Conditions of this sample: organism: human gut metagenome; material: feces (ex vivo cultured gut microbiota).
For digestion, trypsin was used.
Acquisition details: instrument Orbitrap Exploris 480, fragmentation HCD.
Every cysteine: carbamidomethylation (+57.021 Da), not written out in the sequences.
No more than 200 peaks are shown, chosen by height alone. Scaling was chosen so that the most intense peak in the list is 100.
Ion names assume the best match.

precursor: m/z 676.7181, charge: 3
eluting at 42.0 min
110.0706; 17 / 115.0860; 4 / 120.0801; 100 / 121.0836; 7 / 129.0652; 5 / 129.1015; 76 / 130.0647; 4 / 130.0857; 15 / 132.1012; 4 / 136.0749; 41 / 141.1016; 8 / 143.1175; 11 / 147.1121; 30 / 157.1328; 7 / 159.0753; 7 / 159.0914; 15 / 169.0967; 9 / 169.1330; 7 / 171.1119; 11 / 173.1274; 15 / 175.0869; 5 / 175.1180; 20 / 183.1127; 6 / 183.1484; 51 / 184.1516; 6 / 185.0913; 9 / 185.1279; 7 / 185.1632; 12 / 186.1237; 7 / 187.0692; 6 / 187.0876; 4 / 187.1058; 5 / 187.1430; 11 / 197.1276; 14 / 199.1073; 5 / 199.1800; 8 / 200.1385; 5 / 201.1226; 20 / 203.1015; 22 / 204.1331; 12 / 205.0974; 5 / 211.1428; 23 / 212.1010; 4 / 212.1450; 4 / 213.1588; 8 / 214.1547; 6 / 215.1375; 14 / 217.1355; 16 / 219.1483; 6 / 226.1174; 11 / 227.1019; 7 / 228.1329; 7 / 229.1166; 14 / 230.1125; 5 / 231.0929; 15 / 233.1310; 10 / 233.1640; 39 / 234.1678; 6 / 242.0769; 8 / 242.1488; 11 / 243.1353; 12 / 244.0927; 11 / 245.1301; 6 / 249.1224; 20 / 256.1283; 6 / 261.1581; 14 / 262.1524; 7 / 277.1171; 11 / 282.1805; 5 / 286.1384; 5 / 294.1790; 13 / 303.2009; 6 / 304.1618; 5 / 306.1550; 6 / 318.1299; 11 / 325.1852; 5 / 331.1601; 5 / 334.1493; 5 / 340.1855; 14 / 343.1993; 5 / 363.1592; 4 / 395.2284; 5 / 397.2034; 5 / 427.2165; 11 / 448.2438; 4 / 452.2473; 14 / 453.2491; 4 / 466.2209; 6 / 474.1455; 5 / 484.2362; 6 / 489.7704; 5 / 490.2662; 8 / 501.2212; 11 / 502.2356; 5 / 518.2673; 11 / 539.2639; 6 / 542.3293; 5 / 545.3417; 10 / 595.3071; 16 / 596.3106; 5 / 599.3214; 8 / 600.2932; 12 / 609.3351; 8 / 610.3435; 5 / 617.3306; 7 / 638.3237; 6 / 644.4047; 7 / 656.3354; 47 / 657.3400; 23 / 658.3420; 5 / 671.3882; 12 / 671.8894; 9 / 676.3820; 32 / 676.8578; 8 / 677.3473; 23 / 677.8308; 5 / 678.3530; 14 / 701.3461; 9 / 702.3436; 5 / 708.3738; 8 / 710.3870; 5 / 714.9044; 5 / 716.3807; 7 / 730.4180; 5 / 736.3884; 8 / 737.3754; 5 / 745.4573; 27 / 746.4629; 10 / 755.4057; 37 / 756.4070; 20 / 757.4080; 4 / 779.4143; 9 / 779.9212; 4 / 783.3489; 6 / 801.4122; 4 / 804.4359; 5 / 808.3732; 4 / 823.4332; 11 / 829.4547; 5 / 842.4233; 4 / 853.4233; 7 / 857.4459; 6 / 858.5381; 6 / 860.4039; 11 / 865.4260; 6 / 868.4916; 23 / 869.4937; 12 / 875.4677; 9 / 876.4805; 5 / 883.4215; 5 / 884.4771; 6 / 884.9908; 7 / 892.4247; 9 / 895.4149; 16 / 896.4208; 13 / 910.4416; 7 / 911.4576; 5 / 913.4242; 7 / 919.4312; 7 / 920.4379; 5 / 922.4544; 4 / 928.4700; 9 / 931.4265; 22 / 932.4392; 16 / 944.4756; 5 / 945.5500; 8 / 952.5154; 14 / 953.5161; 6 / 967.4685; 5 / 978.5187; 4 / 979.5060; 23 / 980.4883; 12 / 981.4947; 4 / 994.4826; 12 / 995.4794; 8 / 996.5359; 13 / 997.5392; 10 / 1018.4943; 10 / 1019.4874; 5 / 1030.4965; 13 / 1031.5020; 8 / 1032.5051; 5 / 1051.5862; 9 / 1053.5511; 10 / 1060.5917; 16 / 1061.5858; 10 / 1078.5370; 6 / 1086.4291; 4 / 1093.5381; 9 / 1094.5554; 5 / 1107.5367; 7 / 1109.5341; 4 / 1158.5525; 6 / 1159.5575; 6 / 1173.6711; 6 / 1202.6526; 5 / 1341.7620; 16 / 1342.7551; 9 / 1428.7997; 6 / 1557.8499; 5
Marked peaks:
mz,ion
147.1121,y1
204.1331,y2
303.2009,y3
545.3417,y5
644.4047,y6
745.4573,y7
858.5381,y8
1060.5917,y10
1173.6711,y11
1341.7620,y13
671.3882,y13++
1428.7997,y14
714.9044,y14++
1557.8499,y15
779.4143,y15++
261.1581,b2
129.1015,y1-H2O
130.0857,y1-NH3
186.1237,y2-H2O
187.1058,y2-NH3
233.1640,a2
256.1283,SPA internal
282.1805,PAI internal
340.1855,PIE internal
397.2034,PAID internal
427.2165,PIES internal
484.2362,PAIDS internal
595.3071,PIESPA internal
120.0801,Imm-F
121.0836,Imm-F 13C
234.1678,a2 13C
596.3106,PIESPA internal 13C
671.8894,y13++ 13C
746.4629,y7 13C
779.9212,y15++ 13C
1061.5858,y10 13C
1342.7551,y13 13C
Best candidate: IFPIESPAIDSITVNKVGK [high]
Elemental formula: C93H154N22O28; Monoisotopic mass: 2027.1303 Da; Matched intensity: 26%; Bonds covered: 13 of 18; Observed mass: 2027.132 Da